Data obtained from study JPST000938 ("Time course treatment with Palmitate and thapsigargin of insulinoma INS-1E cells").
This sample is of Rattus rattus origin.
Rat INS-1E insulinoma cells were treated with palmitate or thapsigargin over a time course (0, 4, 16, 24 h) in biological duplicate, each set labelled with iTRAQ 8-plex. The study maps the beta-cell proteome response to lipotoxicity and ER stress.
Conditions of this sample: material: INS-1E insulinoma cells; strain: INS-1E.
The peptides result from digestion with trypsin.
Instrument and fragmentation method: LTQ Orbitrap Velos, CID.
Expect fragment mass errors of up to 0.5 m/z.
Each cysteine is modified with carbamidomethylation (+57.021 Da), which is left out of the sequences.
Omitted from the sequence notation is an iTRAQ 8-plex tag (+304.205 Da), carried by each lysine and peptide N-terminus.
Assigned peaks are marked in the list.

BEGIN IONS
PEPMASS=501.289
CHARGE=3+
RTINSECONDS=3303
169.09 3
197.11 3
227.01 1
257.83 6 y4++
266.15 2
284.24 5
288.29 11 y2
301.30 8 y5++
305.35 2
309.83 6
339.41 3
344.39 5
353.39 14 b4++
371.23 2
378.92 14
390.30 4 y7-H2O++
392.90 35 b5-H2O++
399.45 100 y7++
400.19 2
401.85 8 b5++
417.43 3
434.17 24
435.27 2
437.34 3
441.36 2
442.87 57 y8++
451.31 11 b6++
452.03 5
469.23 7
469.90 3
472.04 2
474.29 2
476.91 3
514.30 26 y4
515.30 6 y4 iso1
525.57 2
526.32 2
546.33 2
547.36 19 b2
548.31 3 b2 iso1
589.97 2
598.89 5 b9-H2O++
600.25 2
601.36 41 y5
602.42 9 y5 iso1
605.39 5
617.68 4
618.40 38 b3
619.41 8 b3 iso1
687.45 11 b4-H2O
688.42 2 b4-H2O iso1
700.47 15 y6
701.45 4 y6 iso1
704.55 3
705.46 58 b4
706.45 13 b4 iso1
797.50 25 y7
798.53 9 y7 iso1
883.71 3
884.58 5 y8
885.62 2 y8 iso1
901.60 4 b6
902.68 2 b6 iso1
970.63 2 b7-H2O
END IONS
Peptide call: ELASPVSPELR
ID confidence: secure, 99%
Modified residues: only the fixed ones
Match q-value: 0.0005